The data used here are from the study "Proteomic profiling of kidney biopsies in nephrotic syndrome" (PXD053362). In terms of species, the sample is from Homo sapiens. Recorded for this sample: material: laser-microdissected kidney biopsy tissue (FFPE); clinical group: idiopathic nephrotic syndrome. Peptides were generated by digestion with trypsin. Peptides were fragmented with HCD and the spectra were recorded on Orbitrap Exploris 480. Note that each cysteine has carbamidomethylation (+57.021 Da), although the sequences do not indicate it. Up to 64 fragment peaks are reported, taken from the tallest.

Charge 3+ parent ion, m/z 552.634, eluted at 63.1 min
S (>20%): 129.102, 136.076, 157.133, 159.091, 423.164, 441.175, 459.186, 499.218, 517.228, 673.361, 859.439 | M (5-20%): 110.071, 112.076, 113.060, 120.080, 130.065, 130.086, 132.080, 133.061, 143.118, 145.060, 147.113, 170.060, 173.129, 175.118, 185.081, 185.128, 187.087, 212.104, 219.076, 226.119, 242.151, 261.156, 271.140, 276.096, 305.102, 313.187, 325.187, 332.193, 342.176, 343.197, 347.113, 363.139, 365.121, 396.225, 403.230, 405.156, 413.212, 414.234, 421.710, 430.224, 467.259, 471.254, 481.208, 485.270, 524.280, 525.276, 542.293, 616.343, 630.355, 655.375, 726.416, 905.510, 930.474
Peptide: ALQASALAAWGGK(fo)AANK - good
Mods: formylation on K13; Molecular formula: C73H118N22O22; Share of listed intensity explained: 51%; Bond coverage: 13 of 16; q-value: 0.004; Stretches of unproven order: A1-L2, A4-S5, G12-K13
Fragment annotation: 147.113 [y1], 261.156 [y2], 332.193 [y3], 403.230 [y4], 616.343 [y6], 673.361 [y7], 859.439 [y8], 430.224 [y8²⁺], 930.474 [y9], 185.128 [b2], 313.187 [b3], 471.254 [b5], 542.293 [b6], 655.375 [b7], 726.416 [b8], 129.102 [y1-H2O], 130.086 [y1-NH3], 421.710 [y8-NH3²⁺], 524.280 [b6-H2O], 157.133 [a2], 242.151 [LQ internal], 271.140 [GGK(fo) internal], 342.176 [GGK(fo)A internal], 343.197 [ASAL internal], 413.212 [K(fo)AAN internal], 159.091 [W immonium]